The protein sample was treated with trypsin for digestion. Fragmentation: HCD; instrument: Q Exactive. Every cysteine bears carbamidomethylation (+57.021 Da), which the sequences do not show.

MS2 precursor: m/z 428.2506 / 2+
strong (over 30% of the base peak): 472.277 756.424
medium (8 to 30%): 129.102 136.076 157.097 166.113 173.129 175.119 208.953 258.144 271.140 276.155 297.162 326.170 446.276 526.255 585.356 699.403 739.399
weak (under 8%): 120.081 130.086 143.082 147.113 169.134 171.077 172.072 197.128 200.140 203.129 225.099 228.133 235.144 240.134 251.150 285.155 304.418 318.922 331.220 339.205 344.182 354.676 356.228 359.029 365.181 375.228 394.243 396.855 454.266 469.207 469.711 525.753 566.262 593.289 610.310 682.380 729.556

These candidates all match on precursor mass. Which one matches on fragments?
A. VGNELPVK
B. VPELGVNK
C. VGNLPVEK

Answer: C, VGNLPVEK.

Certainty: very strong
Peak annotations: a2 at 129.102, y1-NH3 at 130.086, y1 at 147.113, b2 at 157.097, internal PV-CO at 169.134, internal GN at 172.072, internal PV at 197.128, internal NL-CO at 200.140, internal NL at 228.133, y2-H2O at 258.144, b3 at 271.140, y2 at 276.155, internal GNL at 285.155, internal PVE at 326.170, y3 at 375.228, y4-H2O at 454.266, y4 at 472.277, y5 at 585.356, y6-NH3 at 682.380, y6 at 699.403, y7-NH3 at 739.399, y7 at 756.424